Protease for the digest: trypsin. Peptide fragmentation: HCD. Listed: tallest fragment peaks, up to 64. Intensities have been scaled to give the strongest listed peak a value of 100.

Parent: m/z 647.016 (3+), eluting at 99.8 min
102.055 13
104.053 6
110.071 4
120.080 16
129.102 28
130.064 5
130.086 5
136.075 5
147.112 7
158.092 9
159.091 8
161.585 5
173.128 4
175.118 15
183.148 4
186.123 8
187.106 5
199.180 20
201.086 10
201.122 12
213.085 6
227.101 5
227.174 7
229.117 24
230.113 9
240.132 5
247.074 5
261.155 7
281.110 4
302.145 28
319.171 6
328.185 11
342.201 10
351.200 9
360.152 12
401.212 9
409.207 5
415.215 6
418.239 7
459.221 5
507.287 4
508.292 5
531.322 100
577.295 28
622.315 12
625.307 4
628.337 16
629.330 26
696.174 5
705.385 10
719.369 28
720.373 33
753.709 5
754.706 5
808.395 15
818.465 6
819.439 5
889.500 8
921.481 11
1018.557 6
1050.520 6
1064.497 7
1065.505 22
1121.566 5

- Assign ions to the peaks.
  577.295 (y5); 129.102 (y1-H2O); 120.080 (immonium F); 808.395 (b7); 102.055 (immonium E); 622.315 (b6); 921.481 (b8); 705.385 (y6); 351.200 (y3); 889.500 (y8); 186.123 (y2-H2O); 159.091 (immonium W); 147.112 (y1); 418.239 (b4-H2O); 1018.557 (y9); 1050.520 (b9); 818.465 (y7); 130.086 (y1-NH3); 1121.566 (b10); 187.106 (y2-NH3)

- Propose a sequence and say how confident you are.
  PPLQGEWLEALKPEFGK - near certain
Probable co-eluting peptide: ILDMVPDFVNK (2+), giving 227.174 (b2); 261.155 (y2); 342.201 (b3); 507.287 (y4); 719.369 (y6); 1064.497 (y9)